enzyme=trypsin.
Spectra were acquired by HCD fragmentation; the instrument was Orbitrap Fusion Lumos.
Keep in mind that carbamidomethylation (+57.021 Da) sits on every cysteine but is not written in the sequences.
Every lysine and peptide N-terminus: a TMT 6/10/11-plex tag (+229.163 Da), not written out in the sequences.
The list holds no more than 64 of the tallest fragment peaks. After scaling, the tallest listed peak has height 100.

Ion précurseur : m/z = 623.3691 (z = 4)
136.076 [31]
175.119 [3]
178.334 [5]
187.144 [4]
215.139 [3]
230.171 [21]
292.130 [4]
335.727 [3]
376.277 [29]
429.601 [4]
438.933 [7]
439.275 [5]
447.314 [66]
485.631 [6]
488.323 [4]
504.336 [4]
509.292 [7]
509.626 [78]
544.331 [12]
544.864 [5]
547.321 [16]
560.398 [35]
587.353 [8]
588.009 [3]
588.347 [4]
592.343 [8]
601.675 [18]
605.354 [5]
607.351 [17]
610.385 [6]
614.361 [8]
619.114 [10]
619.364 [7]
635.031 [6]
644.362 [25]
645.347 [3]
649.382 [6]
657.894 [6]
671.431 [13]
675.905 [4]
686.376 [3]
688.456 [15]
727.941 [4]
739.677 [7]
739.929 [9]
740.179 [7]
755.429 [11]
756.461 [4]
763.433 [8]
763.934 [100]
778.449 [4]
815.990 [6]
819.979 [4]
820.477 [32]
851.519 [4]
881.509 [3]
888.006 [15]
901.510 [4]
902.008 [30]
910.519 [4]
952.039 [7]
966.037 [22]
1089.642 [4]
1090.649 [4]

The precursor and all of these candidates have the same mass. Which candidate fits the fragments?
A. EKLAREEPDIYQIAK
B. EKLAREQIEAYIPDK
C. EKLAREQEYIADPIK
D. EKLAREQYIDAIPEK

Final answer: A, EKLAREEPDIYQIAK. A count of matched b and y ions gives 16 for A, 7 for B, 3 for C and 4 for D.

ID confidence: 99%
Labelled peaks: 376.277 y1, 447.314 y2, 560.398 y3, 688.456 y4, 851.519 y5, 888.006 y13++, 657.894 b7++, 438.933 b7+++, 763.934 b9++, 509.626 b9+++, 820.477 b10++, 547.321 b10+++, 902.008 b11++, 601.675 b11+++, 966.037 b12++, 644.362 b12+++, 671.431 y4-NH3, 649.382 b7-NH3++, 619.114 parent-NH3++++, 292.130 internal YQ, 136.076 immonium Y, 230.171 cleaved tag, 619.364 parent-NH3++++ 13C